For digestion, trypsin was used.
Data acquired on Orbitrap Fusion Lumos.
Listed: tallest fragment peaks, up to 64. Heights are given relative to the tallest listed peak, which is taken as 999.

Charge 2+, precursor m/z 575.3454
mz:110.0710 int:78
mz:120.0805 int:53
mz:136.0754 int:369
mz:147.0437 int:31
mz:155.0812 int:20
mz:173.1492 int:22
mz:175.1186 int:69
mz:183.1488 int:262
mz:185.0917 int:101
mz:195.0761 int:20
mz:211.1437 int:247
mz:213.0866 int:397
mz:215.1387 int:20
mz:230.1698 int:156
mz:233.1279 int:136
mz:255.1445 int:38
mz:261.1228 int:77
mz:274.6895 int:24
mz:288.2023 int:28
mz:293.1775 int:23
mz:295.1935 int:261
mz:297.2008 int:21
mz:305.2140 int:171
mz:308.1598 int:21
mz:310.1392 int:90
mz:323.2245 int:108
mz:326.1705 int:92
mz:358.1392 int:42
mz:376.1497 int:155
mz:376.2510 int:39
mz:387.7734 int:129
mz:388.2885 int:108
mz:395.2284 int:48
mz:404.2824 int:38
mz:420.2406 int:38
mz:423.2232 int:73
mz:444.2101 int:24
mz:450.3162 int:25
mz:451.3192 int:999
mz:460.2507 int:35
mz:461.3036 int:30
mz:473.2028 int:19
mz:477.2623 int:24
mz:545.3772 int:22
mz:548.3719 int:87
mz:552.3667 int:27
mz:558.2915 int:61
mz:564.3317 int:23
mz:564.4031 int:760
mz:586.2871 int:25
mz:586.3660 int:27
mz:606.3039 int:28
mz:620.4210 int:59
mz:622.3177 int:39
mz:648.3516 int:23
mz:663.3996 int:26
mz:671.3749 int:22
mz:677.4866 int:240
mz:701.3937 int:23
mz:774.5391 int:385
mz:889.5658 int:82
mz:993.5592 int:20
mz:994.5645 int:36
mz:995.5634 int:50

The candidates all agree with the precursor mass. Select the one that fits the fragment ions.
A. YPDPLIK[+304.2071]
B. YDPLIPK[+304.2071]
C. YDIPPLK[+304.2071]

Candidate A. Matched ions (b and y): 10 for A, 5 for B and 3 for C.

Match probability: 95%
Marked peaks:
Imm-Y 136.0754
PL-CO internal 183.1488
PD-CO internal 185.0917
PL internal 211.1437
PD internal 213.0866
a2 233.1279
b2 261.1228
cleaved tag 305.2140
PDP internal 310.1392
DPL internal 326.1705
b3-H2O 358.1392
b3 376.1497
y4^2 387.7734
PDPL internal 423.2232
y1 451.3192
b4 473.2028
a5 558.2915
y2 564.4031
b5 586.2871
y3 677.4866
y4 774.5391
y5 889.5658